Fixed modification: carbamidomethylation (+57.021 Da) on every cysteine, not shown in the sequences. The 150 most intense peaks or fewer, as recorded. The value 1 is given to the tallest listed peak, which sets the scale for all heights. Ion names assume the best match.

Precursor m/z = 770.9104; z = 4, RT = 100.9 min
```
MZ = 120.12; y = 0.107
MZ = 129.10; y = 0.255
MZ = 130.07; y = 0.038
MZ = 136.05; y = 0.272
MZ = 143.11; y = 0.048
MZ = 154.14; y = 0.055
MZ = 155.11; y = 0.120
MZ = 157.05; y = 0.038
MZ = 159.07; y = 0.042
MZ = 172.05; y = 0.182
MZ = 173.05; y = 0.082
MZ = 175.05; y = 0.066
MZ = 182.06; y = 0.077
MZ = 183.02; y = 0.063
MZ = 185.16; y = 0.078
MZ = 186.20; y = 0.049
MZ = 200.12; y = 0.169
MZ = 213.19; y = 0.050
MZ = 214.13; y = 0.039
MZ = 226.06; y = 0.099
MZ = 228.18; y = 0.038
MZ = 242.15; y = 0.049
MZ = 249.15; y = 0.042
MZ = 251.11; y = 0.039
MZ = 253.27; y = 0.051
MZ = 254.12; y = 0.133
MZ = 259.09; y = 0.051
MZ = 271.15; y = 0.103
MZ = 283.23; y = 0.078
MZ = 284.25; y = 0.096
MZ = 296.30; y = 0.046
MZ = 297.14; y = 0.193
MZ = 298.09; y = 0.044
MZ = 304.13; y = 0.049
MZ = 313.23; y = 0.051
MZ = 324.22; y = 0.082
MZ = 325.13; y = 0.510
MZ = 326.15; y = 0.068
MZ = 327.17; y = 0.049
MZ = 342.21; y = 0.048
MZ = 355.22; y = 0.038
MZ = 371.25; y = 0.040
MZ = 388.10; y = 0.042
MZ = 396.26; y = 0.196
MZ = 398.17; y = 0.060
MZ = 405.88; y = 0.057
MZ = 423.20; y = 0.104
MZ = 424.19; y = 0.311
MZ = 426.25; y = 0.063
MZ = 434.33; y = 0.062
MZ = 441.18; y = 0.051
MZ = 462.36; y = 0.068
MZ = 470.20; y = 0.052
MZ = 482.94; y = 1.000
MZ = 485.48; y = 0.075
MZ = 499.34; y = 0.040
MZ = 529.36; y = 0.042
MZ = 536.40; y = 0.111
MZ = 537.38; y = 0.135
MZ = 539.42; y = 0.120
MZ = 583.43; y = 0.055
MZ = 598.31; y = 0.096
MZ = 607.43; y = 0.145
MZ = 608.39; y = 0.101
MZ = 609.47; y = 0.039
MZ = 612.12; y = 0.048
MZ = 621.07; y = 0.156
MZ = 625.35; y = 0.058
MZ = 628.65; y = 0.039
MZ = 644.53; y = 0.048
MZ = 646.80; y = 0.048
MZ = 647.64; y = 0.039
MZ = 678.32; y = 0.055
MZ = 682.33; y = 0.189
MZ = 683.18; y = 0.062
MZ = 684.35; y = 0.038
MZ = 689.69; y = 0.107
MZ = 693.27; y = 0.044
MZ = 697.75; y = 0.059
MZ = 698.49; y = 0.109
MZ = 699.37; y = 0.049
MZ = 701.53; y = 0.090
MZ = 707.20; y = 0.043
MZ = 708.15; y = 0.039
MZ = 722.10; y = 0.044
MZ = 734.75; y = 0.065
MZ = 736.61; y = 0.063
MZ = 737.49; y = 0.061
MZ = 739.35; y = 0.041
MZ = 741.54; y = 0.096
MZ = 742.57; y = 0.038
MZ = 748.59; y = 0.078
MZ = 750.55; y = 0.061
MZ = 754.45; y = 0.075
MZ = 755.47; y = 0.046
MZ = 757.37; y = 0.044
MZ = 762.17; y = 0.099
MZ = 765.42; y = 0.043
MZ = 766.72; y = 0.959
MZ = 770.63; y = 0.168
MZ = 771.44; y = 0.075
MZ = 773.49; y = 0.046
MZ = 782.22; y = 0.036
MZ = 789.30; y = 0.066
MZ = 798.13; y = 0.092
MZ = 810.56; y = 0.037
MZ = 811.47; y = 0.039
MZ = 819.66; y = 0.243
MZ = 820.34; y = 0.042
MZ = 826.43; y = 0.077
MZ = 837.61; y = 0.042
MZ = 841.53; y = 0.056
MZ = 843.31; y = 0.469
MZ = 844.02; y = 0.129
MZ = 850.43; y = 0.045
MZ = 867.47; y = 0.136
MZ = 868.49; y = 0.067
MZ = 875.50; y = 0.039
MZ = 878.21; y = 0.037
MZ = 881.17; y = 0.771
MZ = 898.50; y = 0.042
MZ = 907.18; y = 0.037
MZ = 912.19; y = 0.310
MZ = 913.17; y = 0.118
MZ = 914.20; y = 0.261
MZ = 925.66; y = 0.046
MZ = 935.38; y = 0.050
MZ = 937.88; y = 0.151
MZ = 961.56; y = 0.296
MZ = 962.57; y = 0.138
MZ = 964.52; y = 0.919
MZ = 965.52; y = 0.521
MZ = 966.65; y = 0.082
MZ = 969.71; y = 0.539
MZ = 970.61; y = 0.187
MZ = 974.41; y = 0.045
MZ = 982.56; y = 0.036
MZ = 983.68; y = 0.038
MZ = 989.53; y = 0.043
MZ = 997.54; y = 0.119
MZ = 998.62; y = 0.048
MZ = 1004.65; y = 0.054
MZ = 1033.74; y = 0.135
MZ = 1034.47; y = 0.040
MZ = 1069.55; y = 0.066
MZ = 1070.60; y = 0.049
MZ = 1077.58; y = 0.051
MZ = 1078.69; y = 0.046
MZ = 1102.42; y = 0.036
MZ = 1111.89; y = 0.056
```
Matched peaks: 175.05 -> y1 +R | 462.36 -> y3 +WT | 682.33 -> y5 +GY | 810.56 -> y6 +K | 867.47 -> y7 +G | 964.52 -> y8 +P | 482.94 -> y8 2+ | 1077.58 -> y9 +L | 539.42 -> y9 2+ | 969.71 -> y17 2+ | 1033.74 -> y18 2+ +K | 689.69 -> y18 3+ | 741.54 -> y20 3+ +GV | 843.31 -> y23 3+ +AFS | 881.17 -> y24 3+ +L | 914.20 -> y25 3+ +V | 937.88 -> y26 3+ +A | 200.12 -> b2 +QA | 271.15 -> b3 +A | 342.21 -> b4 +A | 441.18 -> b5 +V | 254.12 -> b3-NH3 | 324.22 -> b4-H2O | 325.13 -> b4-NH3 | 423.20 -> b5-H2O | 424.19 -> b5-NH3 | 536.40 -> b6-H2O | 537.38 -> b6-NH3 | 997.54 -> b11-H2O | 798.13 -> b17-H2O 2+ | 172.05 -> a2 | 607.43 -> b7-H2O or y4-H2O | 621.07 -> b13 2+ or y10 2+ | 819.66 -> y22 3+ or b25 3+ | 912.19 -> b19-H2O 2+ or y16-H2O 2+ | 766.72 -> precursor-H2O 4+ | 120.12 -> immonium F | 136.05 -> immonium Y | 159.07 -> immonium W | 683.18 -> y5 isotope | 868.49 -> y7 isotope | 965.52 -> y8 isotope
Match: QAAAVLAFSGVKPGDTVIDYLPGKGYWTR
Match confidence: favoured, 70%
Not ruled out: QAAAVIAFSGVKPGDTVIDYLPGKGYWTR [outside chance, 30%]
The I/L forms fit the peaks equally well.

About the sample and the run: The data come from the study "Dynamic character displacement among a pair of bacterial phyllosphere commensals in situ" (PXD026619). Species in the dataset: Rhizobium sp. Leaf68 and Sphingomonas sp. Leaf257. Proteins were subjected to digestion with trypsin. The mass spectrometer used was Orbitrap Fusion, with HCD as the fragmentation method. Low-resolution MS/MS; allow 0.5 m/z on fragment masses.